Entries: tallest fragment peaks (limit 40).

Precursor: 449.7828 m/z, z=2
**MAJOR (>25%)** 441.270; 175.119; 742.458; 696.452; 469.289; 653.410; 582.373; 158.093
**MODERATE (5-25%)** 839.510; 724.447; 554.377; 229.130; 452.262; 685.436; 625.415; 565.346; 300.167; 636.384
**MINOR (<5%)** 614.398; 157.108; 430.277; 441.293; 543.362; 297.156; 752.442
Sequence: RGAAIIAAR (confidence 99%)
Modifications: none | Chemical formula: C38H71N15O10 | Theoretical neutral mass: 897.5508 Da | Precursor error: +0.2 ppm | Share of listed intensity explained: 95% | Precursor neutral mass: 897.551 Da | Stretches of unproven order: none
Fragment assignments: 157.108 is y1-H2O | 158.093 is y1-NH3 | 175.119 is y1 | 229.130 is y2-NH3 | 300.167 is y3-NH3 | 430.277 is y4 | 441.270 is precursor-NH3^2 | 441.293 is a5 | 452.262 is b5-NH3 | 469.289 is b5 | 543.362 is y5 | 554.377 is a6 | 565.346 is b6-NH3 | 582.373 is b6 | 614.398 is y6 | 625.415 is a7 | 636.384 is b7-NH3 | 653.410 is b7 | 685.436 is y7 | 696.452 is a8 | 724.447 is b8 | 742.458 is y8

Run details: Proteolysis was carried out with trypsin. MS/MS acquired on Q Exactive HF.